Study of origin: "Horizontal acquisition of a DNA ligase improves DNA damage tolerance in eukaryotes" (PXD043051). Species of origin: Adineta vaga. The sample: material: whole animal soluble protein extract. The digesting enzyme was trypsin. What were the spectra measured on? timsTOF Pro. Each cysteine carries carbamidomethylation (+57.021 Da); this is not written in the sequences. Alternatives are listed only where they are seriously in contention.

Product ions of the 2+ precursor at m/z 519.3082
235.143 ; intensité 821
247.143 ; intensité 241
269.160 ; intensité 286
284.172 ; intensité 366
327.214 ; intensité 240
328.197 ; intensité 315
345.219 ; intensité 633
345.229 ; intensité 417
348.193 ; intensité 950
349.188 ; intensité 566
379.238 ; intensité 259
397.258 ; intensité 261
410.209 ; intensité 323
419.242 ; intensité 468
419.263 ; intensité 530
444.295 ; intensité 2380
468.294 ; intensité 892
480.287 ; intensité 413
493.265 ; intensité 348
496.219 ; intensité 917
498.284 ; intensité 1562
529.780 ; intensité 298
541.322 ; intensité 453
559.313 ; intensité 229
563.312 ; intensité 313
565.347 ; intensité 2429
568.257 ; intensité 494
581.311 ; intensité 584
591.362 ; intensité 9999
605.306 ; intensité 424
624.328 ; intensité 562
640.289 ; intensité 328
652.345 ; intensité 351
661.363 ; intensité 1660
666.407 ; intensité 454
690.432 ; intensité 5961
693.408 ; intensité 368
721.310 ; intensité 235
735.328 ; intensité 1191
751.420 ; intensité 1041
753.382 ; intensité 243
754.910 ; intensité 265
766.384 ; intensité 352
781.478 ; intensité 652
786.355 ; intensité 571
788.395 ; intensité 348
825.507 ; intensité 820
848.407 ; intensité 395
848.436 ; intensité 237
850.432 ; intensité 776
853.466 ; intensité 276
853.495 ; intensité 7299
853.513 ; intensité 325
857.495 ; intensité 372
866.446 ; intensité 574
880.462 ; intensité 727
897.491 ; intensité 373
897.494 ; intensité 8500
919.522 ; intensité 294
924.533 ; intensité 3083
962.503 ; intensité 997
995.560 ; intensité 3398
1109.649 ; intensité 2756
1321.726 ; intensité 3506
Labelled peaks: y3 345.229; y4 444.295; y5 591.362; y6 690.432; y7 853.495; y8 924.533; b3 348.193; y3-18 327.214; y3-17 328.197; int(YVF) 410.209
Suggested sequence: LAYVFVIGR, 99%
Molecular formula: C51H80N12O11; Calculated mass: 1036.6070 Da; Mass error: -4.9 ppm; Share of listed intensity explained: 40%; Cleavages seen: 6 of 8; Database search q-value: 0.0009; Precursor neutral mass: 1036.602 Da